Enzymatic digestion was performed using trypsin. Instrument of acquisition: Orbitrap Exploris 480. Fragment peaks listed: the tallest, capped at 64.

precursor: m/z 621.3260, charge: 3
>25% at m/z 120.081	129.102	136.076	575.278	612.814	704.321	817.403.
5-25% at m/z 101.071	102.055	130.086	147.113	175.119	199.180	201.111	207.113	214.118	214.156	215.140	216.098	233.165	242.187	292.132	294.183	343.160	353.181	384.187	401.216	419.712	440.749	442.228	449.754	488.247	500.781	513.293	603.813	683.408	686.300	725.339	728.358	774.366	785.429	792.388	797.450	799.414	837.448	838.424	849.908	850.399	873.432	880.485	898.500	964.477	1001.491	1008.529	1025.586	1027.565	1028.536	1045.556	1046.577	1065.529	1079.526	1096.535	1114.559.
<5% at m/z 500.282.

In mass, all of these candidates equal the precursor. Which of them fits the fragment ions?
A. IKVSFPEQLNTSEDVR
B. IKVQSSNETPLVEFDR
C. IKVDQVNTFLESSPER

The peptide is IKVDQVNTFLESSPER (C). Matched b and y ions by option: 2 for A, 2 for B and 15 for C.

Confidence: high
Fragment assignments:
- imm(Q), 101.071
- imm(E), 102.055
- imm(F), 120.081
- y1, 175.119
- y3^2, 201.111
- internal VN, 214.118
- internal NT, 216.098
- b2, 242.187
- internal VDQ, 343.160
- y3-17, 384.187
- y3, 401.216
- b8-18^2, 440.749
- internal VDQV, 442.228
- b8^2, 449.754
- y4, 488.247
- y5, 575.278
- b6, 683.408
- y6, 704.321
- b7, 797.450
- y7, 817.403
- b8-18, 880.485
- b8, 898.500
- y8, 964.477
- b9-18, 1027.565
- b9-17, 1028.536
- b9, 1045.556
- y9, 1065.529